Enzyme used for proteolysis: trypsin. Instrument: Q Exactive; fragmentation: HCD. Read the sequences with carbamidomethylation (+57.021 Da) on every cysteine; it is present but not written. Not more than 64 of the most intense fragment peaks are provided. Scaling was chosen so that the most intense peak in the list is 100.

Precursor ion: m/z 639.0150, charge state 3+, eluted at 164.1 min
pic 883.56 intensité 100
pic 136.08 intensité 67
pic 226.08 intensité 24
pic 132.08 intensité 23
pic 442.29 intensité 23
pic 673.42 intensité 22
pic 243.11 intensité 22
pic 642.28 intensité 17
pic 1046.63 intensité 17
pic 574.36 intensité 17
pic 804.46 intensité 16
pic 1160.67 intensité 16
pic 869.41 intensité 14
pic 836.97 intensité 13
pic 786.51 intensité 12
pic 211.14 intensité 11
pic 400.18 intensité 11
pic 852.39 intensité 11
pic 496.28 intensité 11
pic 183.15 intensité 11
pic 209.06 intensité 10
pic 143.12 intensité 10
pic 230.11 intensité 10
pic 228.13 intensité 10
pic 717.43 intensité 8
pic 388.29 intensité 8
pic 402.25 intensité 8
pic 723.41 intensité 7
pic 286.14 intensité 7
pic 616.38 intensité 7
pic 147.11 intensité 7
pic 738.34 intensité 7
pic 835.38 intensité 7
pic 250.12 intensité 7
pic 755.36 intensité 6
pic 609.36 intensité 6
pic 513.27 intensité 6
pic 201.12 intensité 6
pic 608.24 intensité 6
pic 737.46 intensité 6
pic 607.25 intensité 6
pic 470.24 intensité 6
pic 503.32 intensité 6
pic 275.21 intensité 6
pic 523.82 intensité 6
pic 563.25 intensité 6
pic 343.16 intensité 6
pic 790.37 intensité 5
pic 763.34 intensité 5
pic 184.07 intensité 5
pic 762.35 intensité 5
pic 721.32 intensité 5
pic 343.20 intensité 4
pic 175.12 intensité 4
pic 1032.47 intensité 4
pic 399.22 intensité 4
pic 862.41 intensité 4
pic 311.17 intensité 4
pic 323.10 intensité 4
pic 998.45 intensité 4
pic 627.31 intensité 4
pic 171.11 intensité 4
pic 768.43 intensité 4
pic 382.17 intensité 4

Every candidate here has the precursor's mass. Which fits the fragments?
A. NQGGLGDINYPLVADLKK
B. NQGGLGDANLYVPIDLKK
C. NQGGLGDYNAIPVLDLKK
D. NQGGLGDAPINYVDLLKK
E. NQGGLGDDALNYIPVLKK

NQGGLGDINYPLVADLKK, listed as A. The b and y ion matches total 20 for A, 9 for B, 9 for C, 8 for D and 8 for E.

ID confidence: confident
Assigned peaks:
136.08: immonium Y
143.12: internal GL-28
147.11: y1
171.11: internal GL
183.15: internal PL-28
211.14: internal PL
226.08: b2-17
228.13: internal IN
243.11: b2
275.21: y2
286.14: internal LGD
343.16: internal DIN
388.29: y3
399.22: internal LGDI
400.18: internal GDIN
442.29: y8^2
470.24: b5
496.28: internal PLVAD
503.32: y4
523.82: y9^2
574.36: y5
609.36: internal PLVADL
642.28: b7
673.42: y6
723.41: y13^2
738.34: b8-17
755.36: b8
786.51: y7
836.97: y16^2
852.39: b9-17
869.41: b9
883.56: y8
1032.47: b10
1046.63: y9
1160.67: y10